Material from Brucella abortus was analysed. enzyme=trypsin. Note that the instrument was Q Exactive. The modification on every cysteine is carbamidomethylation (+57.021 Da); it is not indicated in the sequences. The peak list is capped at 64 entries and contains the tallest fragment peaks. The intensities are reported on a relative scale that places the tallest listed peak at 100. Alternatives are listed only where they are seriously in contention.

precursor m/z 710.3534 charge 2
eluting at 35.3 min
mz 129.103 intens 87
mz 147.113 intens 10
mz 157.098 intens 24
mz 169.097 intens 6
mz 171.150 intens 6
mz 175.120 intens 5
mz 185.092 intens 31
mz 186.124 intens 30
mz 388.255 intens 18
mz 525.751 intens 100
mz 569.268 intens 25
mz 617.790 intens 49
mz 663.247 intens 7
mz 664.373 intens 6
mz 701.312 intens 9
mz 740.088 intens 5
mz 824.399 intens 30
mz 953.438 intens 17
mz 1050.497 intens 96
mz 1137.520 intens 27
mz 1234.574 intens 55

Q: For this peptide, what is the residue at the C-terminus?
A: K (lysine).

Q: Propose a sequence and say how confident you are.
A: GKPSPECFELGAK, high, 99%

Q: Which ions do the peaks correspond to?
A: 147.11 y1 | 388.26 y4 | 664.37 y6 | 824.40 y7 | 953.44 y8 | 1050.50 y9 | 525.75 y9++ | 1137.52 y10 | 569.27 y10++ | 1234.57 y11 | 617.79 y11++ | 186.12 b2 | 129.10 y1-H2O | 169.10 b2-NH3 | 157.10 int. PS-CO | 185.09 int. PS | 663.25 int. PECFE

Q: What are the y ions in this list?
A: y1, y4, y6, y7, y8, y9, y10 and y11.

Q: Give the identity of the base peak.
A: The ion y9++ gives the peak at m/z 525.751; it corresponds to the last 9 residues (PECFELGAK), charge 2+.